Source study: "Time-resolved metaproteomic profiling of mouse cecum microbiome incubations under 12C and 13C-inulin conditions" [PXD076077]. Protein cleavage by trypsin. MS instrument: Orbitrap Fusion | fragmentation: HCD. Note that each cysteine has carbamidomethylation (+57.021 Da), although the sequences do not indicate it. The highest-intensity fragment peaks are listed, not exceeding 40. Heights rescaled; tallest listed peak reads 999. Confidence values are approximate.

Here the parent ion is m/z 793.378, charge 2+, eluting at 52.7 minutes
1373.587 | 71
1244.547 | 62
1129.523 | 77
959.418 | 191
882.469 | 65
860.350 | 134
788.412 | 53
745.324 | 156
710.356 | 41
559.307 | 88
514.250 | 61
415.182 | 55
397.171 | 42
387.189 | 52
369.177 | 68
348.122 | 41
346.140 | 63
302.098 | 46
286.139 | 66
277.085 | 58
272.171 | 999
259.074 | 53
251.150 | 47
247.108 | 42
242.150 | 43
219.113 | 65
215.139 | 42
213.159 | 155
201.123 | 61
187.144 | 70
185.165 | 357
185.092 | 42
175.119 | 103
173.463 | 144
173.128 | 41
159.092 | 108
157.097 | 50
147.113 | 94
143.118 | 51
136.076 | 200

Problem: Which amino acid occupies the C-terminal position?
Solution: Arginine [R].

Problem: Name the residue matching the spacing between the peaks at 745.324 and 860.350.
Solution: Gap 115.026: aspartate (D), residue mass 115.027.

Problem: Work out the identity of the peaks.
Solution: 175.119 is y1, 272.171 is y2, 745.324 is y6, 860.350 is y7, 959.418 is y8, 1129.523 is y10, 1244.547 is y11, 1373.587 is y12, 213.159 is b2, 514.250 is b5, 185.165 is a2, 286.139 is int. DGI, 302.098 is int. EDG, 415.182 is int. EDGI, 159.092 is Imm-W

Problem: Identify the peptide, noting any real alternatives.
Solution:
- LVEDGIVDGWDDPR (confidence 99%)

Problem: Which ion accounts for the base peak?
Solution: At m/z 272.171: y2, corresponding to the last 2 residues (PR), charge 1+.

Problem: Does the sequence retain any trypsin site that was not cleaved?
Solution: None.

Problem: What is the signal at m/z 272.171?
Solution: The signal at m/z 272.171 is annotated y2: the last 2 residues (PR), charge 1+.

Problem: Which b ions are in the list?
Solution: b2 and b5.